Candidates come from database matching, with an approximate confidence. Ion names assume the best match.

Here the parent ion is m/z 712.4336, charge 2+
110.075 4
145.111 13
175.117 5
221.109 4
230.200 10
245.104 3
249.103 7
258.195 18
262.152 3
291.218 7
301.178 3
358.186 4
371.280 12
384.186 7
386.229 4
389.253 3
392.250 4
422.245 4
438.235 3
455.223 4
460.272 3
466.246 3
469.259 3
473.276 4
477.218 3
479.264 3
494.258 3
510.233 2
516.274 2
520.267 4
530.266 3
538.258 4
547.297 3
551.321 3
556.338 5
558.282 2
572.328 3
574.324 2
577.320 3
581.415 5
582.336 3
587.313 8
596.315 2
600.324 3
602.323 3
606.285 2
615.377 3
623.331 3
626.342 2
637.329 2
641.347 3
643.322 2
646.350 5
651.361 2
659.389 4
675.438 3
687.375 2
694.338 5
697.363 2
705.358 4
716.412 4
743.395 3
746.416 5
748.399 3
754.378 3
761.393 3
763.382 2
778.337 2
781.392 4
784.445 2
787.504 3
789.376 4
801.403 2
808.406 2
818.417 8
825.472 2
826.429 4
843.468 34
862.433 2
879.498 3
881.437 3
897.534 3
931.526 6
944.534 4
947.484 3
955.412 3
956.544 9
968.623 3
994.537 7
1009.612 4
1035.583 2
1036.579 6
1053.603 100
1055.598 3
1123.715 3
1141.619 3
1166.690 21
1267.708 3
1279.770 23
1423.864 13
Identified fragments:
m/z 175.117: y1 +R
m/z 389.253: y3 +TL
m/z 659.389: y6 +AQA
m/z 746.416: y7 +S
m/z 843.468: y8 +P
m/z 422.245: y8^2
m/z 956.544: y9 +L
m/z 1053.603: y10 +P
m/z 1166.690: y11 +L
m/z 258.195: b1 +[iTRAQ4plex]-L
m/z 371.280: b2 +L
m/z 581.415: b4 +PL
m/z 825.472: y8-H2O
m/z 826.429: y8-NH3
m/z 1035.583: y10-H2O
m/z 1036.579: y10-NH3
m/z 230.200: a1
m/z 384.186: PSAQ internal
m/z 455.223: PSAQA internal
m/z 145.111: tag ion
Suggested sequence: [iTRAQ4plex]-LLPLPSAQATLR
Match confidence: 0.99
Could also be: none
Formula: C62[13C]3H114N17[15N]O17; Theoretical neutral mass: 1422.8680 Da; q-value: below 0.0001; Protein's organism: Acidithiobacillus ferrooxidans

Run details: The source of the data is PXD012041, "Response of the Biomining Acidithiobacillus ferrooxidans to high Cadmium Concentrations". Biological source: Acidithiobacillus ferrooxidans ATCC 53993. The study asks how the biomining acidophile Acidithiobacillus ferrooxidans ATCC 53993 copes with high cadmium concentrations. Cells grown without cadmium, cells adapted to 100 mM CdSO4 and cells given a 60 min shock in 75 mM CdSO4 were compared by iTRAQ 4-plex quantitative proteomics. The three labelled samples were pooled into one mix, which was injected three times as technical replicates. Proteins were subjected to digestion with trypsin. Mass spectrometer: TripleTOF 5600.